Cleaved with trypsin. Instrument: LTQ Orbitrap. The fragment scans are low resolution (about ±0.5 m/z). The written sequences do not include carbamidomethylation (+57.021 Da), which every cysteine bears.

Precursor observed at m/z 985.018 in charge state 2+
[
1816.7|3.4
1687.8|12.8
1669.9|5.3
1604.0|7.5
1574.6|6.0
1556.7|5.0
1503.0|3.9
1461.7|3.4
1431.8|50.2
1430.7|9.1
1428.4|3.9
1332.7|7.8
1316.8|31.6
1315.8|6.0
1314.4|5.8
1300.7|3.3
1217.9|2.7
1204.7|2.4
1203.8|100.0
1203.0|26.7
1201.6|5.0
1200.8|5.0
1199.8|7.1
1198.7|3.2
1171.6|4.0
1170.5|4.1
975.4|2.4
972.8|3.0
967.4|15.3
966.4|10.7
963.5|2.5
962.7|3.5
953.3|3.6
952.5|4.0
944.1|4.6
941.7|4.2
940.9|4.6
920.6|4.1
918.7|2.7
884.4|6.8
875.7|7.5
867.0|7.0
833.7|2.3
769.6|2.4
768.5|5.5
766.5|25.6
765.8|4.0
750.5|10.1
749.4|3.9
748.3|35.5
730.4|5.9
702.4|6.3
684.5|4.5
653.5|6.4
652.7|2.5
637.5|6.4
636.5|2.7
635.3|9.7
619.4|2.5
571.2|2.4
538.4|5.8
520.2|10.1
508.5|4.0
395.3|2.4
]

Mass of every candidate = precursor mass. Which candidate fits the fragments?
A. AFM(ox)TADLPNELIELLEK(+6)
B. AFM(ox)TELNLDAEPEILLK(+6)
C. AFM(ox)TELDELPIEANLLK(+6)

A

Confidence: confident
Peak annotations:
395.3	y3
508.5	y4
520.2	b5-H2O
538.4	b5
619.4	y5-H2O
635.3	b6-H2O
636.5	b6-H2O 13C
637.5	y5
748.3	b7-H2O
749.4	b7-H2O 13C
750.5	y6
766.5	b7
1201.6	b11-H2O
1203.8	y10
1204.7	y10 13C
1316.8	y11
1332.7	b12
1431.8	y12
1461.7	b13
1503.0	y13
1556.7	b14-H2O
1574.6	b14
1604.0	y14
1669.9	b15-H2O
1687.8	b15